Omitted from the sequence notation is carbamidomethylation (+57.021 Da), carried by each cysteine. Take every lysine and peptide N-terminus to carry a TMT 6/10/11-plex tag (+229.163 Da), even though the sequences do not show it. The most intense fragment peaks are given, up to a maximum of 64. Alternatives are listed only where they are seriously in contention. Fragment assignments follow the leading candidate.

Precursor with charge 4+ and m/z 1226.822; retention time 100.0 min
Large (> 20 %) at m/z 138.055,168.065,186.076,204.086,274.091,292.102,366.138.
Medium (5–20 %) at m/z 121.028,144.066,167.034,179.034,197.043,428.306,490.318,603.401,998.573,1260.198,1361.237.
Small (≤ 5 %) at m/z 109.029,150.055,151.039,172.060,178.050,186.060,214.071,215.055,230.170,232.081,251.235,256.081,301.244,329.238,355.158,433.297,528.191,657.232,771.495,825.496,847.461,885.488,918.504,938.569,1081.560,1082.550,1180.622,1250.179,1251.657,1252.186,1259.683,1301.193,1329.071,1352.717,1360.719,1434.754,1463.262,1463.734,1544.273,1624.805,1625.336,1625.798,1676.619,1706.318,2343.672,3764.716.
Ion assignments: ox HexNAc fragment 138.055, ox HexNAc 204.086, ox HexNAc-2H2O 168.065, ox HexHexNAc 366.138, ox HexNAc-H2O 186.076, Y1++ 1361.237, b_2 428.306, ox HexNAc fragment 144.066, y_3 490.318, y_4 603.401, cleaved tag 230.170, b_1 329.238, y_8 1081.560, b_7 825.496, Y0++ 1259.683, ox Hex2HexNAc 528.191, y_7 918.504, Y4++ 1624.805, y_2 433.297, y_9 1180.622, a_1 301.244, y_6 847.461, b_8 938.569
Top hit: VVPGSGVLNGTQVYAEDLGGK, glycosylated (about 2385 Da of glycan, composition uncertain), taking the precursor as the M+1 isotope peak
Certainty: highly likely
Neutral mass: 4903.259 Da

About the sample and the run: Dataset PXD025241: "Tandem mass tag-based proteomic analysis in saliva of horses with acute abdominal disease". organism=Equus caballus. Sample conditions: material: saliva; mixed conditions: acute abdominal disease and healthy horses with pooled internal standard. Protease: trypsin. Data were collected on Q Exactive Plus.